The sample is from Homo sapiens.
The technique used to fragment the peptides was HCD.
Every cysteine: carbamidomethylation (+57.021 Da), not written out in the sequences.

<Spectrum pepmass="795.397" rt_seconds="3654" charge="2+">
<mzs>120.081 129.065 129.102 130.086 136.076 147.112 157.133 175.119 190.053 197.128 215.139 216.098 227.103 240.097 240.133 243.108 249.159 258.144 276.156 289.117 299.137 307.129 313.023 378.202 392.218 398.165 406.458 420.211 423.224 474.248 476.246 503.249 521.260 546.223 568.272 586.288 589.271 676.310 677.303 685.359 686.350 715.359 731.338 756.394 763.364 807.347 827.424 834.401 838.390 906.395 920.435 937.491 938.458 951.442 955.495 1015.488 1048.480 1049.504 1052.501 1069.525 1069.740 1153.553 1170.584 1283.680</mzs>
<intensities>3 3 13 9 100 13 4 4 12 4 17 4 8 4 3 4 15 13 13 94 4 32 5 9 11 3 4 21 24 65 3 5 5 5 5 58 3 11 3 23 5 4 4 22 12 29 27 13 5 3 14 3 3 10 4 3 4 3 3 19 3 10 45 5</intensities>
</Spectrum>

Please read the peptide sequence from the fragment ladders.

For precursor m/z 795.397 and charge 2+: neutral mass 1588.779 Da.

y ladder as read from the C-terminus, with water plus a proton (19.018) as the base:
y1 147.112: +128.094 = K
y2 276.156: +129.044 = E
y3 423.224: +147.068 = F
y4 586.288: +163.064 = Y
y5 685.359: +99.071 = V
y6 756.394: +71.035 = A
y7 827.424: +71.030 = A
y8 955.495: +128.071 = Q
y9 1069.525: +114.030 = N
y10 1170.584: +101.059 = T
y11 1283.680: +113.096 = L/I
From the final y ion to the full peptide (MH+): 306.11 = an unassigned stretch

b series, reading in from the N-terminus, initial value a proton (1.007):
b 307.129: +306.122 = an unassigned stretch
b 420.211: +113.082 = L/I
b 521.260: +101.049 = T
b 763.364: +242.104 = a gap consistent with N + Q
b 834.401: +71.037 = A

That gives [306.122 Da]LTNQAAVYFEK; these steps do not settle the rest. L = Leu or Ile.

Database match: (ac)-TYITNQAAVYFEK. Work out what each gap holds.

306.122: (ac)-TY, 306.122 by calculation
The whole peptide comes to 1588.777 Da, against 1588.779 measured.

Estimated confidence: 0.99
What each peak is: 147.112 (y1) | 276.156 (y2) | 423.224 (y3) | 586.288 (y4) | 685.359 (y5) | 756.394 (y6) | 827.424 (y7) | 955.495 (y8) | 1069.525 (y9) | 1170.584 (y10) | 1283.680 (y11) | 307.129 (b2) | 420.211 (b3) | 521.260 (b4) | 763.364 (b6) | 834.401 (b7) | 129.102 (y1-H2O) | 130.086 (y1-NH3) | 258.144 (y2-H2O) | 568.272 (y4-H2O) | 937.491 (y8-H2O) | 938.458 (y8-NH3) | 1052.501 (y9-NH3) | 1153.553 (y10-NH3) | 715.359 (y12-NH3++) | 289.117 (b2-H2O) | 503.249 (b4-H2O) | 392.218 (a3) | 197.128 (internal-IT-H2O) | 215.139 (internal-IT) | 216.098 (internal-TN) | 243.108 (internal-NQ) | 378.202 (internal-YIT) | 120.081 (immonium F) | 136.076 (immonium Y)